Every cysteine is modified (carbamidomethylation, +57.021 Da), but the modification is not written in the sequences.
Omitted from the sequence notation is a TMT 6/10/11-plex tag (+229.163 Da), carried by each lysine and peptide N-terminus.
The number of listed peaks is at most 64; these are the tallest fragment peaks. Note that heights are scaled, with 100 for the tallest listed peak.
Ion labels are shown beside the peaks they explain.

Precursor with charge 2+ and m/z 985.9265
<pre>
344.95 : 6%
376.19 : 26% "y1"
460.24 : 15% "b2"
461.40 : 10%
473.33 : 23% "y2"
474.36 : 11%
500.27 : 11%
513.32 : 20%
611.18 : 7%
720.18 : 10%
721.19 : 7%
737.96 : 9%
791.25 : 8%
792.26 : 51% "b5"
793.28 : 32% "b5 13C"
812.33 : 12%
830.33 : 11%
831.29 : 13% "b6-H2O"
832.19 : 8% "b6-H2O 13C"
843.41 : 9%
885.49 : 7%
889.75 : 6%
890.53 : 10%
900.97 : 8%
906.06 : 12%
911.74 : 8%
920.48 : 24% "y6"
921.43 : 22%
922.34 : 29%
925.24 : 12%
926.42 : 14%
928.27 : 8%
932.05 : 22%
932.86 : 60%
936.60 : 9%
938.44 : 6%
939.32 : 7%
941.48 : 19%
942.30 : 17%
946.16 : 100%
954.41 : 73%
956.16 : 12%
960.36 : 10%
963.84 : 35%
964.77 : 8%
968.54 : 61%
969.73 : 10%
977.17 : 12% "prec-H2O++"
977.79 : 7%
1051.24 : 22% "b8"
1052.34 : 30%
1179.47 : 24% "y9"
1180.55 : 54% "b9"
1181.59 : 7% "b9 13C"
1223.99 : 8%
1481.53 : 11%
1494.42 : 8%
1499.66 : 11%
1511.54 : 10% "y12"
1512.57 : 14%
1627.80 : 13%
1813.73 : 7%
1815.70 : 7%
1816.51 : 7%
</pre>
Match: DDCGDGSDEASCPK (prob. 0.99)
Theoretical neutral mass: 1969.8399 Da
Mass error: -0.7 ppm

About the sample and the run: Sampled organism(s): Homo sapiens. Sample details: material: bronchoalveolar lavage fluid supernatant; mixed groups: active TB pretreatment and end of treatment in one TMT set; extract: albumin and IgG depleted, C18 StageTip fractionated peptides; fraction: fraction 1. Protein digestion was performed with trypsin. Spectra from Orbitrap Fusion Lumos, fragmentation method CID. Low-resolution MS/MS; allow 0.5 m/z on fragment masses.